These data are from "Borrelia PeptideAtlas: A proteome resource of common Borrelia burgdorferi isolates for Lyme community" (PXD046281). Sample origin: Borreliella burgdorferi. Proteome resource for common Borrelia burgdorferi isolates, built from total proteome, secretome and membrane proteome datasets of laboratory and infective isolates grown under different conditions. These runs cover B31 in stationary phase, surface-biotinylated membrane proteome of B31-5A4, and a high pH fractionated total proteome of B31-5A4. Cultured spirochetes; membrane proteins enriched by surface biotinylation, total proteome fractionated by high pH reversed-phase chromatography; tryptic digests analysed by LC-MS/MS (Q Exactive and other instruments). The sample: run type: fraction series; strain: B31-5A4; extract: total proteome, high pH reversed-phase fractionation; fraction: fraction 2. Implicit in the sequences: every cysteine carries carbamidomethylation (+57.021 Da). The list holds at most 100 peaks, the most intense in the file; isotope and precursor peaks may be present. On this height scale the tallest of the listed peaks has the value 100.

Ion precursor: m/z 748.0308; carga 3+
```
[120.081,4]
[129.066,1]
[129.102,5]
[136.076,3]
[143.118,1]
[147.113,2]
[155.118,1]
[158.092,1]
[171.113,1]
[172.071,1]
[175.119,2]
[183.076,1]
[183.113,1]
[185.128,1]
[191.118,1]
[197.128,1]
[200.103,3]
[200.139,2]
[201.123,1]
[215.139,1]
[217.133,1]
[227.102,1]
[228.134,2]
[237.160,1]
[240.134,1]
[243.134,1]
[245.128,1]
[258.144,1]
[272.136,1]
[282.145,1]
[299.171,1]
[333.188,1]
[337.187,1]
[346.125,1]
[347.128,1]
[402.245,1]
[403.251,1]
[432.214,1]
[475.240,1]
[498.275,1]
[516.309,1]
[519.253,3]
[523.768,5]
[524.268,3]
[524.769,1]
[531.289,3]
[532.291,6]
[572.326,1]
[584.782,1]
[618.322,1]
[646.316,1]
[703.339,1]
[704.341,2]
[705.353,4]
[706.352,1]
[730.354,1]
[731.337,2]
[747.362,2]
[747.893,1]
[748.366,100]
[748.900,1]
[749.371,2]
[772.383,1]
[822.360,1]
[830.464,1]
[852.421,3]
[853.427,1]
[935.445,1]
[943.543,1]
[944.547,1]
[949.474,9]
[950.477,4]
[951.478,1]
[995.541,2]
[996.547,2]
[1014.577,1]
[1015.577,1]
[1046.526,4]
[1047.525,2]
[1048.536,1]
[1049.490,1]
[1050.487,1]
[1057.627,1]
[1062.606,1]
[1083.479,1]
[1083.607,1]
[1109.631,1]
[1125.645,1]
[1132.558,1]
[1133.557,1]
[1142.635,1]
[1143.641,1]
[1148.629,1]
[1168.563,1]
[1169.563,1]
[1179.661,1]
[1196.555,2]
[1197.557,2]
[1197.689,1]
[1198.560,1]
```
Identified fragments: [(949.474, "y9"), (523.768, "y10(2+)"), (120.081, "Imm-F"), (950.477, "y9 iso1"), (705.353, "y7"), (1046.526, "y10"), (524.268, "y10(2+) iso1"), (852.421, "y8"), (519.253, "y5"), (136.076, "Imm-Y"), (1196.555, "b9"), (175.119, "y1"), (1197.557, "b9 iso1"), (228.134, "b2"), (1047.525, "y10 iso1"), (200.139, "a2"), (1049.490, "b8"), (1132.558, "b9-CH4SO"), (853.427, "y8 iso1"), (706.352, "y7 iso1"), (618.322, "y6"), (1050.487, "b8 iso1"), (1168.563, "a9"), (524.769, "y10(2+) iso2"), (475.240, "y9(2+)"), (935.445, "b7"), (333.188, "y3"), (1198.560, "b9 iso2"), (1133.557, "b9-CH4SO iso1"), (158.092, "y1-NH3"), (951.478, "y9 iso2"), (1048.536, "y10 iso2"), (772.383, "b6"), (1169.563, "a9 iso1")]
Proposed peptide: LNFM[Oxidation]LHYNFPPFSVGETGR
Conf.: near certain, 99%
PTMs: oxidation on M4 | Molecular formula: C104H148N26O28S | Calculated monoisotopic mass: 2241.0677 Da | Precursor mass error: +1.3 ppm | Share of listed intensity explained: 28% | Bonds covered: 12 of 18 | Neutral mass: 2241.071 Da | Residues whose order the peaks leave open: L1-N2, F3-H6, G15-E16, T17-G18